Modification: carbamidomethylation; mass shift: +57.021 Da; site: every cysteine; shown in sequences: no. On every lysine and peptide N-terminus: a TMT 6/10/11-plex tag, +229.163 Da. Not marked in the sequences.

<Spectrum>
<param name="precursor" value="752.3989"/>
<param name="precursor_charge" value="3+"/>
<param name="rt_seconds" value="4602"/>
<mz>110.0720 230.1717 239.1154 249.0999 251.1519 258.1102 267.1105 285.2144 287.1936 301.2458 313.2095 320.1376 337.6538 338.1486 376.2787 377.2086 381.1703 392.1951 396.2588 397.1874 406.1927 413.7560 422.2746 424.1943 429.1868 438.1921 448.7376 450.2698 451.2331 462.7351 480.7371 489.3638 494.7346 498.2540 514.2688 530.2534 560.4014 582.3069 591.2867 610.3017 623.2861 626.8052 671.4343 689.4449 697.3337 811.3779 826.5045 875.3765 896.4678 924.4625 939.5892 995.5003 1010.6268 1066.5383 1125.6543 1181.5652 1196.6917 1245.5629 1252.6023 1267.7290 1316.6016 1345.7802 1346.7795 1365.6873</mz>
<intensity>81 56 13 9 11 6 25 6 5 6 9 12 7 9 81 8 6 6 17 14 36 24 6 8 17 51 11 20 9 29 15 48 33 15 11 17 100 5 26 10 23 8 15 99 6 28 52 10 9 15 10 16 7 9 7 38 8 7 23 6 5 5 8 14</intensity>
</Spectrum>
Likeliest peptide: M[Oxidation]HCSNLAADALHEAIK
Confidence in the match: 0.99
Modified residues: oxidation on M1
Elemental formula: C90[13C]8H161N25[15N]2O29S2
Calculated mass: 2254.1604 Da
Bond coverage: 15 of 15
Species: Desulfitobacterium hafniense
Measured neutral mass: 2254.175 Da
Order not fixed by the main ion series: none
Marked peaks: {"376.2787": "y1", "489.3638": "y2", "560.4014": "y3", "689.4449": "y4", "826.5045": "y5", "413.7560": "y5^2", "939.5892": "y6", "1010.6268": "y7", "1125.6543": "y8", "1196.6917": "y9", "1267.7290": "y10", "377.2086": "b1", "514.2688": "b2", "337.6538": "b3^2", "381.1703": "b4^2", "875.3765": "b5", "438.1921": "b5^2", "494.7346": "b6^2", "530.2534": "b7^2", "1245.5629": "b9", "623.2861": "b9^2", "1316.6016": "b10", "671.4343": "y4-18", "450.2698": "b2-64", "610.3017": "b3-64", "697.3337": "b4-64", "811.3779": "b5-64", "429.1868": "b5-18^2", "924.4625": "b6-64", "995.5003": "b7-64", "1066.5383": "b8-64", "1181.5652": "b9-64", "1252.6023": "b10-64", "1365.6873": "b11-64", "239.1154": "HE-28 internal", "249.0999": "HE-18 internal", "251.1519": "LH internal", "258.1102": "AAD internal", "267.1105": "HE internal", "320.1376": "HEA-18 internal", "338.1486": "HEA internal", "451.2331": "ALHE internal", "110.0720": "immonium H", "230.1717": "whole tag"}

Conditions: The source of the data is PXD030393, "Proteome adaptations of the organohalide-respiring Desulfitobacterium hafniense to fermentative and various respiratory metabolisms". Species of origin: Desulfitobacterium hafniense DCB-2. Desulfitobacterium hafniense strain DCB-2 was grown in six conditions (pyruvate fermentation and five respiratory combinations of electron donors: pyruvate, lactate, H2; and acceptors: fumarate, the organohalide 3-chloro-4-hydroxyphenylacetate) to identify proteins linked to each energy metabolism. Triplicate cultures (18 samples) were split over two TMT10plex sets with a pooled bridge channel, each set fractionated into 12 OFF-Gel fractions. Recorded for this sample: strain: DCB-2; material: cells; extract: OFF-Gel peptide fraction; fraction: 07. The digesting enzyme was trypsin. Mass spectrometer: Orbitrap Fusion Lumos. Fragmentation method: HCD.